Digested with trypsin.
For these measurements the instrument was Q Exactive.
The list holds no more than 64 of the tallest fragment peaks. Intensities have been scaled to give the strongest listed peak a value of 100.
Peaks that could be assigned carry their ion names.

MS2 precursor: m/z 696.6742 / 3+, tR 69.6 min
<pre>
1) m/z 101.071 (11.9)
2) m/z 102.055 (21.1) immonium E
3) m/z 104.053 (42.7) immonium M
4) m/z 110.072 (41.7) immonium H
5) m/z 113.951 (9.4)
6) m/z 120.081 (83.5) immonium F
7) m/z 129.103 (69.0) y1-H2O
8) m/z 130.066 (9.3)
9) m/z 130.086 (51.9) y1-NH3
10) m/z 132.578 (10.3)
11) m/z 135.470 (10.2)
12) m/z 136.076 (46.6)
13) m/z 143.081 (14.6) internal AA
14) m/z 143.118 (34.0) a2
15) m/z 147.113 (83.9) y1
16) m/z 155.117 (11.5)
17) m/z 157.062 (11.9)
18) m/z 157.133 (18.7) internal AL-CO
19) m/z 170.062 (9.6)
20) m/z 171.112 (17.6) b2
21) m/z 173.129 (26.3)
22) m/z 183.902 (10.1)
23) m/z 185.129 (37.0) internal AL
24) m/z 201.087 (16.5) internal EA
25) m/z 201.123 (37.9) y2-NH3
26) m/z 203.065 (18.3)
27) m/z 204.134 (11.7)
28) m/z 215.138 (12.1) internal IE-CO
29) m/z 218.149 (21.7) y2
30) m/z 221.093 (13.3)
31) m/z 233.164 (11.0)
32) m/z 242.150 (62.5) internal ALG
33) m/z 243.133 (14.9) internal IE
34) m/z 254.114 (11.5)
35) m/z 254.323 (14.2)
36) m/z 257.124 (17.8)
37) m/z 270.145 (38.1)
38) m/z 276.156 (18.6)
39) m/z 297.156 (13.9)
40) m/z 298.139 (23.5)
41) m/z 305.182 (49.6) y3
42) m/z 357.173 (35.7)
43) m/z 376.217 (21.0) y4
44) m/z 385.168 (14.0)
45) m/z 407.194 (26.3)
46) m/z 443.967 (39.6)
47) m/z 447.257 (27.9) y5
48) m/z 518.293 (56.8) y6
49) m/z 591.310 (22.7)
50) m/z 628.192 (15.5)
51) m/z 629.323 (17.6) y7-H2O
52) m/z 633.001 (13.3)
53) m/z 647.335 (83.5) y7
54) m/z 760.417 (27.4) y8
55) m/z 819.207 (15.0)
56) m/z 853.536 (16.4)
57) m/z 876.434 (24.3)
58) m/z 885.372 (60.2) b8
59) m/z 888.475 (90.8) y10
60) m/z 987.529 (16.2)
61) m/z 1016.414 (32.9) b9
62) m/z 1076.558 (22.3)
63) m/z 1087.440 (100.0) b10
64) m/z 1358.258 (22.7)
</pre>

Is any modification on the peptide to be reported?
Yes, namely deamidation on N6.

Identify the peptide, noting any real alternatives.
GIFAHN[+0.9840]DEMALGAIEAAASAK, 0.90

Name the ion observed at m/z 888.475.
m/z 888.475 represents y10, namely the last 10 residues (GAIEAAASAK), charge 1+.

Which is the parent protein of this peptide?
D-ribose ABC transporter substrate-binding protein (FUT82_10675, A0AAE6M819, Treponema phagedenis), residues 212 to 232 (not unique: other genes encoding it, 1).

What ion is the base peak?
The peak at m/z 1087.440 is b10: the first 10 residues (GIFAHNDEMA), charge 1+.

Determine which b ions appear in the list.
b2, b8, b9 and b10.